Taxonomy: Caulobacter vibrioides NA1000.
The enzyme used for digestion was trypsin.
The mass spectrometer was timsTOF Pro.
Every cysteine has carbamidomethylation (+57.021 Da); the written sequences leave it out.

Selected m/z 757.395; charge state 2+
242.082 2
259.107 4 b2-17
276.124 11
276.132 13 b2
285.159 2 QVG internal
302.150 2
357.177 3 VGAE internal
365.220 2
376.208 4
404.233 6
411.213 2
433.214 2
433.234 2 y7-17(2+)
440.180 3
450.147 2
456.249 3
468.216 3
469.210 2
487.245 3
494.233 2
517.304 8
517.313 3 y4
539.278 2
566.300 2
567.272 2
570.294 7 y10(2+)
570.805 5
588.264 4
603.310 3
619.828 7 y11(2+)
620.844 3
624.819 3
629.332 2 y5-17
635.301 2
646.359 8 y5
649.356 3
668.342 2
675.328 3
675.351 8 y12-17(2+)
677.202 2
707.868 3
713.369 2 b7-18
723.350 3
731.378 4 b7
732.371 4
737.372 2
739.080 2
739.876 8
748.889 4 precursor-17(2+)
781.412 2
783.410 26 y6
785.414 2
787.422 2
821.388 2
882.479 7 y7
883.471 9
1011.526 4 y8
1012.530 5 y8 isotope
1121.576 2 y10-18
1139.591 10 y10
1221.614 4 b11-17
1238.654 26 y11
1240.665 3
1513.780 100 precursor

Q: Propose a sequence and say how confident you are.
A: FQVGAEVHELQTR
Probability: 99%
Competing matches: none found

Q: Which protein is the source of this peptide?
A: Methyl-accepting chemotaxis protein (CCNA_02364, A0A0H3CBW6), residues 724 to 736.